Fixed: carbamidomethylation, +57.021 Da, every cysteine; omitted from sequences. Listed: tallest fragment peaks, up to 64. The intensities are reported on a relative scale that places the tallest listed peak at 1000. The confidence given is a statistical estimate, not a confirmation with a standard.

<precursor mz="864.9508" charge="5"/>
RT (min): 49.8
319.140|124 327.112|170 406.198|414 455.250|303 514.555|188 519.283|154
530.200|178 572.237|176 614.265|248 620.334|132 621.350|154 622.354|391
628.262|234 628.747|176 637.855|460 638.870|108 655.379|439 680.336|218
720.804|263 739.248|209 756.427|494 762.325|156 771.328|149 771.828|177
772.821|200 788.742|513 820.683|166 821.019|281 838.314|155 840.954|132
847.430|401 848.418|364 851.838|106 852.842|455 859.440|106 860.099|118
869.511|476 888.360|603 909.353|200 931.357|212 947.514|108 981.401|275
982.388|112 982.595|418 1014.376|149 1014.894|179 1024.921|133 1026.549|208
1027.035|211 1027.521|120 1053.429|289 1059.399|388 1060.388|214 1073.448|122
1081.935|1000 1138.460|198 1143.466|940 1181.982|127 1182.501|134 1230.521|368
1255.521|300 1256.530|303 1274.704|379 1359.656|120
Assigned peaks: 739.248 [y5+]; 838.314 [y6+ +V]; 909.353 [y7+ +A]; 1143.466 [y9+ +PH]; 572.237 [y9++]; 772.821 [y12++ +CQL]; 852.842 [y13++ +C]; 888.360 [y14++ +A]; 981.401 [y15++ +W]; 1024.921 [y16++ +S]; 1053.429 [y17++ +G]; 1081.935 [y18++ +G]; 1138.460 [y19++ +L]; 1181.982 [y20++ +S]; 1230.521 [y21++ +P]; 820.683 [y21+++]; 1059.399 [b9+]; 530.200 [b9++]; 1255.521 [b11+ +PV]; 628.262 [b11++]; 720.804 [b13++ +GQ]; 771.328 [b14++ +T]; 931.357 [b16++ +CC]; 762.325 [b14-H2O++]; 1014.894 [b18-NH3++]; 771.828 [b14++ iso1]; 821.019 [y21+++ iso1]; 1256.530 [b11+ iso1]
Possible identities:
  IGCDQHTSCPVGQTCCPSLGGSWACCQLPHAVCCEDR: high
Modifications: only the fixed ones
Calculated monoisotopic mass: 4319.7251 Da
Intensity explained: 49%
Bonds covered: 18 of 36
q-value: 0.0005
Protein: Progranulin (GRN, P28799)
Location: 442-478
Residues the ladder does not order: I1-C9, P10-V11, G12-Q13, C26-L28, P29-H30, C33-R37

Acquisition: Source organism: Homo sapiens. Sample details: strain: MCF7; material: cells; extract: pan-14-3-3 immunoprecipitation. Digest: trypsin. Note that the data were acquired on Orbitrap Exploris 480 with HCD fragmentation.